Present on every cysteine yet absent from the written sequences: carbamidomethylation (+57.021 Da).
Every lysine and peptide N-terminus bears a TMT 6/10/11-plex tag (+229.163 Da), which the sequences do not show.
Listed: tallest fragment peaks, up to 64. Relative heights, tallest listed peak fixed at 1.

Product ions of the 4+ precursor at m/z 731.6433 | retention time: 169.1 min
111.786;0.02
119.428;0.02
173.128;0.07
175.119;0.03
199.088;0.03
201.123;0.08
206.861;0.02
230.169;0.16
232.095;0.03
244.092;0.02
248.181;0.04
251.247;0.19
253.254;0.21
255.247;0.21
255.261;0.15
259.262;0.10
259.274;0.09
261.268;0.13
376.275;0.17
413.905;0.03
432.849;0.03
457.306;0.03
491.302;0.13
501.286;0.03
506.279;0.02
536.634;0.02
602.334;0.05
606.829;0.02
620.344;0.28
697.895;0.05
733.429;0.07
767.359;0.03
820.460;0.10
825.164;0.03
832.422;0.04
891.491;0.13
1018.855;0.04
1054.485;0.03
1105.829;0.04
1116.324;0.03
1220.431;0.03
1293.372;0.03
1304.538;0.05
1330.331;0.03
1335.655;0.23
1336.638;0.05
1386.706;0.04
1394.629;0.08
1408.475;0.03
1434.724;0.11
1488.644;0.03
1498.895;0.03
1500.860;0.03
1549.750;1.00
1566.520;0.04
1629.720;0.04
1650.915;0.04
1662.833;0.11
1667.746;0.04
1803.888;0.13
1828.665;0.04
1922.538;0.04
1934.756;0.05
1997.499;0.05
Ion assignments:
y1: 376.275
y2: 491.302
y3: 620.344
y4: 733.429
y5: 820.460
y6: 891.491
b7: 1335.655
b8: 1434.724
b9: 1549.750
b10: 1662.833
y3-H2O: 602.334
b12-NH3: 1803.888
int(SI-CO): 173.128
int(SI): 201.123
int(EN): 244.092
cleaved tag: 230.169
Peptide candidates:
- TKECENDVDIASIVASIEDK (confidence 99%)
PTMs: only the fixed ones; Chemical formula: C116[13C]12H214N27[15N]3O44S; Theoretical neutral mass: 2922.5465 Da; Intensity explained: 53%; Backbone bonds with an ion: 10 of 19; From protein: Vitellogenin domain-containing protein (MGAL_10B076141, A0A8B6HLJ4); Protein positions: 455-474; Species: Mytilus galloprovincialis; Precursor neutral mass: 2922.544 Da; Residues the ladder does not order: T1-D7, A11-V14

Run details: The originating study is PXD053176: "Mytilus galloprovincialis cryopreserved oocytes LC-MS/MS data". Sampled organism(s): Mytilus galloprovincialis. Recorded for this sample: material: oocytes; multiplexed conditions: seawater control, DMSO 1.5 M, ethylene glycol 1.5 M, each cryoprotectant with flash freezing or monitored slow freezing; fraction: 5. The protease here was trypsin. These spectra were measured on LTQ Orbitrap Elite.